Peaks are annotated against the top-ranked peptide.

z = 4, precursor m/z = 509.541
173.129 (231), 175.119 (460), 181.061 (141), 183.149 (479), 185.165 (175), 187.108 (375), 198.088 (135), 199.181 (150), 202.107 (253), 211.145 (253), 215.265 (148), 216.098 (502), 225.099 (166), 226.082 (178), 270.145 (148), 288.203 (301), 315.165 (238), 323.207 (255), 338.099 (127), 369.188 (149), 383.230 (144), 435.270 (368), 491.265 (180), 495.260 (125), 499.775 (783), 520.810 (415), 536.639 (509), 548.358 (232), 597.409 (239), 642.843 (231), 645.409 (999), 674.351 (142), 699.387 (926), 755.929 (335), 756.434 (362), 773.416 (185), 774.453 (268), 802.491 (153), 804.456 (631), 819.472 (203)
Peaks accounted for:
175.119,y1
520.810,y8^2
642.843,y10^2
699.387,y11^2
755.929,y12^2
804.456,y13^2
536.639,y13^3
216.098,b2
315.165,b3
198.088,b2-H2O
756.434,y12^2 13C
Rank 1: TNVIPIIEDARHPLKYR
Confidence: 99%
Competing matches: none found
Modifications: none
Formula: C92H151N27O25
Share of listed intensity explained: 39%
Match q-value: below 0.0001
Protein: rRNA 2'-O-methyltransferase fibrillarin (Esi_0055_0035, D7G473)
Taxon: Ectocarpus siliculosus
Observed mass: 2034.135 Da
Probable second peptide in the scan: QNEPLFLR, charge 2, m/z 508.78; its peaks: y2 288.203, y3 435.270, y4 548.358, y5 645.409, y6 774.453

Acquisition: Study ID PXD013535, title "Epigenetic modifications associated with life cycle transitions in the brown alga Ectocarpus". The sample comes from Ectocarpus siliculosus. Histones acid-extracted from isolated nuclei, TCA-precipitated, separated on 14% SDS-PAGE; bands excised and digested with trypsin/LysC (or chymotrypsin, ArgC, elastase); nanoLC-MS/MS on Q Exactive HF-X or TripleTOF 6600, Mascot search. Recorded for this sample: strain: Ec32; material: histones from isolated nuclei; extract: acid-extracted histones, SDS-PAGE gel band, protease digest. The proteins had been digested by trypsin. Acquired on Q Exactive HF-X with HCD.